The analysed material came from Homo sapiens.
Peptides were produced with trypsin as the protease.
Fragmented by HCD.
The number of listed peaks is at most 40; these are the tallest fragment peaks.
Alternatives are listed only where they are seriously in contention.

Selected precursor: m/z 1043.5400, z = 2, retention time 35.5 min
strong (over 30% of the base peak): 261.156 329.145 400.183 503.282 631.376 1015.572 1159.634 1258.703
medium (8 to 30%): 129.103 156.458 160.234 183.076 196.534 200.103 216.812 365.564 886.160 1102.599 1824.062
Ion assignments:
129.103	y1-H2O
183.076	b2-NH3
200.103	b2
261.156	y2
329.145	b3
400.183	b4
503.282	y4
631.376	y5
1015.572	y9
1102.599	y10
1159.634	y11
1258.703	y12
Proposed sequence: AQEAINNSVGSPSSIKLENK (99%)
Formula: C87H148N26O33 | Calculated mass: 2085.0702 Da | Precursor error: -2.3 ppm | Matched intensity: 83% | From protein: Outer dynein arm-docking complex subunit 4 (ODAD4, Q96NG3) | Organism: Homo sapiens